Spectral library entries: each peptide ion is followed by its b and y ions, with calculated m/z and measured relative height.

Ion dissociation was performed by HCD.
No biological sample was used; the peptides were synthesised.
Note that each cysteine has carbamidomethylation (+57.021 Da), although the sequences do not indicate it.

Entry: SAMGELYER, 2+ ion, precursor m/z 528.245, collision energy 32
159.076	23	b2
175.119	12	y1
290.117	3	b3
304.162	5	y2
347.138	2	b4
449.210	6	y7(2+)
467.225	19	y3
476.181	1	b5
580.309	27	y4
709.352	16	y5
766.373	100	y6
897.413	50	y7
968.451	2	y8

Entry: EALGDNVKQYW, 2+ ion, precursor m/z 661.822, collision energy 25
201.087	62	b2
205.097	100	y1
314.171	11	b3
368.160	47	y2
371.193	4	b4
486.219	4	b5
496.219	8	y3
561.783	38	y9(2+)
597.301	6	y10(2+)
624.314	47	y4
699.331	16	b7
723.382	12	y5
827.426	11	b8
837.425	20	y6
952.452	22	y7
955.484	44	b9
1009.474	89	y8
1118.548	63	b10
1122.558	28	y9

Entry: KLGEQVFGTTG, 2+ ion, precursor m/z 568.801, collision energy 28
177.087	100	y2
242.186	6	b2
278.135	8	y3
299.208	2	b3
328.192	2	b6(2+)
335.156	4	y4
401.727	3	b7(2+)
428.250	6	b4
430.237	3	b8(2+)
480.761	7	b9(2+)
482.225	15	y5
531.285	1	b10(2+)
556.309	10	b5
581.293	2	y6
655.377	49	b6
709.352	1	y7
802.446	42	b7
859.467	32	b8
895.416	1	y9
960.515	55	b9

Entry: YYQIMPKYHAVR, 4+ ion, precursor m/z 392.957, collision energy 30
175.119	15	y1
241.645	8	y4(2+)
274.187	7	y2
290.836	6	y7(3+)
323.177	7	y5(2+)
327.134	9	b2
334.517	2	y8(3+)
345.224	24	y3
372.211	11	y9(3+)
387.224	20	y6(2+)
435.751	100	y7(2+)
455.193	20	b3
482.283	36	y4
501.271	24	y8(2+)
557.813	6	y9(2+)
568.277	2	b4
621.842	3	y10(2+)
645.347	58	y5
773.442	19	y6
870.494	31	y7
1001.535	3	y8

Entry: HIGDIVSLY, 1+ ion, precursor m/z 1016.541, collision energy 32
182.081	2	y1
251.150	79	b2
295.165	3	y2
308.172	8	b3
382.197	2	y3
423.199	100	b4
481.266	2	y4
536.283	82	b5
635.351	71	b6
722.383	41	b7
766.398	1	y7
835.467	31	b8
879.482	1	y8

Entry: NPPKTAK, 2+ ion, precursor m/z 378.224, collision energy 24
147.113	14	y1
212.103	13	b2
272.676	15	y5(2+)
319.198	7	y3
321.203	100	y6(2+)
447.293	5	y4
544.345	85	y5
641.398	26	y6

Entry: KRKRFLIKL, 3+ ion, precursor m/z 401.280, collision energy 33
132.102	66	y1
260.197	11	y2
285.203	14	b2
358.738	12	b5(2+)
415.280	36	b6(2+)
471.822	37	b7(2+)
535.869	100	b8(2+)